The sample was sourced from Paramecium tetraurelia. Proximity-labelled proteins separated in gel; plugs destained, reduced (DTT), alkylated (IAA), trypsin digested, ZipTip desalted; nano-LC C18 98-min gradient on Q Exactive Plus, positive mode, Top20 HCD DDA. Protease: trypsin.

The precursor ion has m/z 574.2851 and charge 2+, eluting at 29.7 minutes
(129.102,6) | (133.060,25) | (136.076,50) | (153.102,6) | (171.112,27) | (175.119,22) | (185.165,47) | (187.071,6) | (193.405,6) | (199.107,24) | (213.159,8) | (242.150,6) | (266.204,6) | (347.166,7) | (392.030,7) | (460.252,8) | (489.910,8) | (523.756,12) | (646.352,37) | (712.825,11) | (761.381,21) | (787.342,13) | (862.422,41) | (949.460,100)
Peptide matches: {"TPSTDSVLGDR": 0.99}
Mods: none
Chemical formula: C46H78N14O20
Theoretical neutral mass: 1146.5517 Da
Precursor error: +3.5 ppm
Bond coverage: 8 of 10
Measured neutral mass: 1146.556 Da
Order not shown by the fragments: S6-V7, G9-D10
Explained peaks: 175.119: y1, 347.166: y3, 460.252: y4, 646.352: y6, 761.381: y7, 862.422: y8, 949.460: y9, 523.756: y10(2+), 199.107: b2, 171.112: a2, 185.165: internal VL-CO, 213.159: internal VL